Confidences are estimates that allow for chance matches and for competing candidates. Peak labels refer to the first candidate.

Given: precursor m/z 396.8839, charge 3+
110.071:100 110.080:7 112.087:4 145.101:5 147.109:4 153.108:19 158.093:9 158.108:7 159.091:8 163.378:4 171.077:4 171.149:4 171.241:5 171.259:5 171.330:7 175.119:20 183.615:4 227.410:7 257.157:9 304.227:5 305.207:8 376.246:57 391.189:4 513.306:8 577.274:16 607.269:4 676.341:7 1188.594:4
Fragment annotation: y1+ +R = 175.119; y3+ +TD = 391.189; y4+ +W = 577.274; y5+ +V = 676.341; b1+ +[+304.2054]-A = 376.246; b2+ +H = 513.306; b2++ = 257.157; y1-NH3+ = 158.093; imm. H = 110.071; imm. R-NH3 = 112.087; imm. W = 159.091
Sequence: [+304.2054]-AHVWTDR - 0.95
Mods: an iTRAQ 8-plex tag on the N-terminus
Molecular formula: C46[13C]7H81N16[15N]O14
Theoretical neutral mass: 1187.6354 Da
Precursor mass error: -4.7 ppm
Cleavages seen: 5 of 6
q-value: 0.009
Precursor neutral mass: 1187.630 Da
Residues whose order the peaks leave open: T5-D6

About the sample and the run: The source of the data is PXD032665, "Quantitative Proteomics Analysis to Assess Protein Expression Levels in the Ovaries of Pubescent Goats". Biological source: Capra hircus. Experimental condition: strain: Anhui white goat; material: ovary; itraq mix: prepubertal and pubertal ovaries. Proteolytic enzyme: trypsin. Instrument | Q Exactive HF.